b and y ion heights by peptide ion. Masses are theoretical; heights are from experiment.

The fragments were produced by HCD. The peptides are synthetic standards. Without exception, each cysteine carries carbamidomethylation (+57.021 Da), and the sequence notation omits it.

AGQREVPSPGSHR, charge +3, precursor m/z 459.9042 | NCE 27
[129.066,20] "b_2"
[175.119,50] "y_1"
[277.146,790] "y_5^2"
[312.178,20] "y_2"
[320.662,20] "y_6^2"
[321.172,100] "b_6^2"
[369.188,260] "y_7^2"
[369.698,280] "b_7^2"
[399.210,110] "y_3"
[413.214,130] "b_8^2"
[456.231,260] "y_4"
[542.268,150] "b_5"
[553.284,1000] "y_5"
[625.323,30] "y_11^2"
[640.316,220] "y_6"
[641.337,800] "b_6"
[653.834,30] "y_12^2"
[737.369,300] "y_7"
[825.421,300] "b_8"

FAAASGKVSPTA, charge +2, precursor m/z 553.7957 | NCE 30
[219.113,1000] "b_2"
[288.155,210] "y_3"
[290.150,610] "b_3"
[361.187,80] "b_4"
[375.187,100] "y_4"
[409.224,10] "y_9^2"
[444.743,20] "y_10^2"
[448.219,30] "b_5"
[458.748,20] "b_10^2"
[474.256,30] "y_5"
[509.272,20] "b_11^2"
[602.351,60] "y_6"
[659.372,220] "y_7"
[732.404,40] "b_8"
[746.404,540] "y_8"
[817.441,370] "y_9"
[819.436,110] "b_9"
[888.479,610] "y_10"
[959.516,100] "y_11"

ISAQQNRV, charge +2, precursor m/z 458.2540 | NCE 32
[118.086,60] "y_1"
[201.123,230] "b_2"
[274.187,20] "y_2"
[322.677,40] "y_5^2"
[358.196,30] "y_6^2"
[388.230,110] "y_3"
[516.289,310] "y_4"
[644.347,250] "y_5"
[715.385,600] "y_6"
[802.417,1000] "y_7"

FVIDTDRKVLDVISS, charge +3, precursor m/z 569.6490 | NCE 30
[106.050,420] "y_1"
[193.082,1000] "y_2"
[247.144,920] "b_2"
[306.166,30] "y_3"
[360.228,100] "b_3"
[475.255,50] "b_4"
[537.801,40] "b_9^2"
[576.303,20] "b_5"
[594.343,90] "b_10^2"
[616.846,10] "y_11^2"
[651.856,230] "b_11^2"
[674.359,40] "y_12^2"
[691.330,10] "b_6"
[701.390,250] "b_12^2"
[730.901,340] "y_13^2"
[757.932,50] "b_13^2"
[780.436,50] "y_14^2"
[801.448,30] "b_14^2"
[847.431,30] "b_7"
[975.526,20] "b_8"
[1074.594,30] "b_9"
[1187.678,20] "b_10"
[1302.705,20] "b_11"
[1401.774,10] "b_12"

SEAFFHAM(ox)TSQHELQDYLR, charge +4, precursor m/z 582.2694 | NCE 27
[175.119,10] "y_1"
[217.082,260] "b_2"
[288.119,40] "b_3"
[451.266,40] "y_3"
[537.272,30] "y_8^2"
[566.293,20] "y_4"
[582.274,120] "y_14^3"
[631.297,140] "y_15^3"
[680.320,170] "y_16^3"
[694.352,40] "y_5"
[695.341,20] "y_11^2"
[703.999,1000] "y_17^3"
[747.013,60] "y_18^3"
[768.859,20] "y_12^2"
[804.378,70] "y_13^2"
[807.436,60] "y_6"
[872.907,40] "y_14^2"
[936.479,30] "y_7"
[946.441,30] "y_15^2"

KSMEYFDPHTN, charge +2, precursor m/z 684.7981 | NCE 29
[133.061,30] "y_1"
[216.134,50] "b_2"
[234.108,100] "y_2"
[347.175,40] "b_3"
[371.167,120] "y_3"
[451.192,110] "b_7^2"
[468.220,1000] "y_4"
[476.217,60] "b_4"
[568.247,110] "b_9^2"
[583.247,40] "y_5"
[618.771,90] "b_10^2"
[639.281,60] "b_5"
[730.315,30] "y_6"
[786.349,50] "b_6"
[893.379,50] "y_7"
[901.376,860] "b_7"
[998.429,40] "b_8"
[1022.421,30] "y_8"
[1135.488,50] "b_9"
[1153.462,40] "y_9"
[1240.494,50] "y_10"